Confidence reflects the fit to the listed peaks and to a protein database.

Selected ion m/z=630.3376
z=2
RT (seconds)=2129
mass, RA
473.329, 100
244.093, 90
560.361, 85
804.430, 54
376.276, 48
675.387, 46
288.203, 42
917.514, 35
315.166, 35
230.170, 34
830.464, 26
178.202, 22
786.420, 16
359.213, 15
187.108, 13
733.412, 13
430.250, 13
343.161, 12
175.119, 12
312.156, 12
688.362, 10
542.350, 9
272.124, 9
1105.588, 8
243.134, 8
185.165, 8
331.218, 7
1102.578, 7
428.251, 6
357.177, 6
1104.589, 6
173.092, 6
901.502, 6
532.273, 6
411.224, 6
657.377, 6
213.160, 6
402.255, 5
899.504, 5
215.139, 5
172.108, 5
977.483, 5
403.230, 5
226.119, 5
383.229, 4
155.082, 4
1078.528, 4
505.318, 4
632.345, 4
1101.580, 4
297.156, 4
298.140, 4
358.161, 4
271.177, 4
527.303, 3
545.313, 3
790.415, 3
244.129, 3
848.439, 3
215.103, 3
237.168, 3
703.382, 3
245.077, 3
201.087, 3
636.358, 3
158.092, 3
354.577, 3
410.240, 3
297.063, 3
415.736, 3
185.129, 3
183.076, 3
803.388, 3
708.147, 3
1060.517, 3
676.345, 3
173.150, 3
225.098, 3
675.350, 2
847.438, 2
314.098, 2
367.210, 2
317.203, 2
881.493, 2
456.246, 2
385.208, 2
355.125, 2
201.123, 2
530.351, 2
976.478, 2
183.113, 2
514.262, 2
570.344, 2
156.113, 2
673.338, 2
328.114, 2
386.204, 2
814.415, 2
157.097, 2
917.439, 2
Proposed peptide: AGDVLEDSPK(+229.16) - 0.99
PTMs: a TMT 6/10/11-plex tag on K10 | Error: -0.1 ppm | Share of listed intensity explained: 62% | Cleavages seen: 7 of 9 | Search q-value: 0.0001 | From protein: Hepatoma-derived growth factor (Hdgf, P51859) | Position in protein: 158-167 | Stretches of unproven order: A1-D3
What each peak is:
- int VL-28, 185.165
- int DV-28, 187.108
- int VL, 213.160
- int DV, 215.103
- int LE-28, 215.139
- whole tag, 230.170
- int LE, 243.134
- b3, 244.093
- int ED, 245.077
- int GDV, 272.124
- a4, 315.166
- b4, 343.161
- int LED, 358.161
- y1, 376.276
- int GDVL, 385.208
- a5, 428.251
- b5, 456.246
- y2, 473.329
- y3-18, 542.350
- y3, 560.361
- y4-18, 657.377
- y4, 675.387
- y5-18, 786.420
- y5, 804.430
- y6-18, 899.504
- y6, 917.514

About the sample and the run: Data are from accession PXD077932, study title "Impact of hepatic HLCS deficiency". Biological source: Mus musculus. Sample details: run type: fraction series; material: liver; genotype: Hlcs floxed; time: 24 h fasted; tmt mix: eGFP-injected control and iCre-injected Hlcs liver knockout; fraction: 16. Digestion: trypsin. Instrument used: Orbitrap Fusion Lumos. Fragmentation used: HCD.